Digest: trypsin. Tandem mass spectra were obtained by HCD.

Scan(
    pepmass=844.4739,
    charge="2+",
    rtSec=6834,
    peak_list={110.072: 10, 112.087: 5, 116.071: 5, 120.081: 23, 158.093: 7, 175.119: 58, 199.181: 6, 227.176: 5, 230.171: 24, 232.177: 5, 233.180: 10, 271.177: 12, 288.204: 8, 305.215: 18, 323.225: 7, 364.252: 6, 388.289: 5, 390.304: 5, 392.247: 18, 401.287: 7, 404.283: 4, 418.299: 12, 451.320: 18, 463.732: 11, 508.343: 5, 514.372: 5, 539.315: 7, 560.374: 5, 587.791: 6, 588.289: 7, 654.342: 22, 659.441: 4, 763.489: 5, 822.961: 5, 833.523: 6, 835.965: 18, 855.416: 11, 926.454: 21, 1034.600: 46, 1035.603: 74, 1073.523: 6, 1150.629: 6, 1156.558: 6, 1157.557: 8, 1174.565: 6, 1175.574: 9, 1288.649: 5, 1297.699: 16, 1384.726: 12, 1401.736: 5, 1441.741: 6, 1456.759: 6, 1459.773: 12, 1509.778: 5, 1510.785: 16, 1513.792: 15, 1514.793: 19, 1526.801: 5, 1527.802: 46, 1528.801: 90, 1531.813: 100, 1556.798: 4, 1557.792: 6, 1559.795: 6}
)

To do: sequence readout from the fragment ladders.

The precursor's neutral mass is 1686.933 Da, given m/z 844.4739 and charge 2+.

y series | from C-terminus | start H2O + H+ (19.018):
y1 175.119: +156.101 = R
y2 288.204: +113.085 = L/I
y3 401.287: +113.083 = L/I
y4 514.372: +113.085 = L/I
y ion 833.523: +319.151 = possibly R + Y
y ion 1034.600: +201.077 = possibly N + S
MH+ - last y ion: 653.34 = possibly W + Y, after taking off the terminal +304.21

The b ions, taken from the N-terminus, build up from a proton (1.007):
b1 392.247: +391.240 = S with the terminal +304.21
b2 539.315: +147.068 = F
b3 654.342: +115.027 = D
b5 855.416: +201.074 = possibly N + S
b6 926.454: +71.038 = A
b7 1073.523: +147.069 = F
b8 1174.565: +101.042 = T

That gives (tmtpro)-SFD{201.074}AFTLLLR; these steps do not settle the rest. Read L as L or I.

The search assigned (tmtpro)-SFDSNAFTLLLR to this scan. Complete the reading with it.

201.074 = SN (calculated 201.075)
Peptide mass: 1686.927 Da (calculated).

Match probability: 0.99
What each peak is:
y1: 175.119
y2: 288.204
y3: 401.287
y4: 514.372
y7: 833.523
y9: 1034.600
b1: 392.247
b2: 539.315
b3: 654.342
b5: 855.416
b6: 926.454
b7: 1073.523
b8: 1174.565
y1-NH3: 158.093
y2-NH3: 271.177
b8-H2O: 1156.558
a1: 364.252
parent-NH3²⁺: 835.965
imm. R-NH3: 112.087
imm. F: 120.081
tag ion: 305.215
b8-H2O iso1: 1157.557